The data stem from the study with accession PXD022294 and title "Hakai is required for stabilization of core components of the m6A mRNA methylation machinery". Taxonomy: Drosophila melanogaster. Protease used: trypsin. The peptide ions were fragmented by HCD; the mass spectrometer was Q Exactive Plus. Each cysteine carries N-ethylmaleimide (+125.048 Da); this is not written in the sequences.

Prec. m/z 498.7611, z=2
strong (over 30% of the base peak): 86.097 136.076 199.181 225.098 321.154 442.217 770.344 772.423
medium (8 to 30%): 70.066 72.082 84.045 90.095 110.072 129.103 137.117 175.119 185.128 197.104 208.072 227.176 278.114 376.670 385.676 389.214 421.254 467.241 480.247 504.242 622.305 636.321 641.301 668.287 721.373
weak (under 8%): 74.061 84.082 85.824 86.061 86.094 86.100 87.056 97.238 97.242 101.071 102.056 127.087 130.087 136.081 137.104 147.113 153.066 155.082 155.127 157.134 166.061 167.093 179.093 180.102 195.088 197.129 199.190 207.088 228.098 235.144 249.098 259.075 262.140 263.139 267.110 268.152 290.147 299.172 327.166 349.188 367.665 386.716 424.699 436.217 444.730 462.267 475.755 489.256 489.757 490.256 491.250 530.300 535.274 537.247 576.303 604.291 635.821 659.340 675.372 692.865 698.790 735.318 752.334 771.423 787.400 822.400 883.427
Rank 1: LLEHDVDR
Chance of being right: 0.99
Modifications: none; Theoretical neutral mass: 995.5036 Da; Precursor error: +4.0 ppm; Matched intensity: 45%; Cleavages seen: 7 of 7; Measured neutral mass: 995.508 Da
Peak labels: 86.097 -> immonium L/I; 199.181 -> a2; 770.344 -> y6; 321.154 -> y5²⁺; 442.217 -> y7²⁺; 376.670 -> y6-H2O²⁺; 641.301 -> y5; 227.176 -> b2; 72.082 -> immonium V; 385.676 -> y6²⁺; 175.119 -> y1; 504.242 -> y4; 110.072 -> immonium H; 389.214 -> y3; 84.045 -> immonium E-H2O; 883.427 -> y7; 490.256 -> p-H2O²⁺ iso1; 489.757 -> p-H2O²⁺; 102.056 -> immonium E; 752.334 -> y6-H2O; 822.400 -> b7; 267.110 -> EH internal; 249.098 -> EH-H2O internal; 290.147 -> y2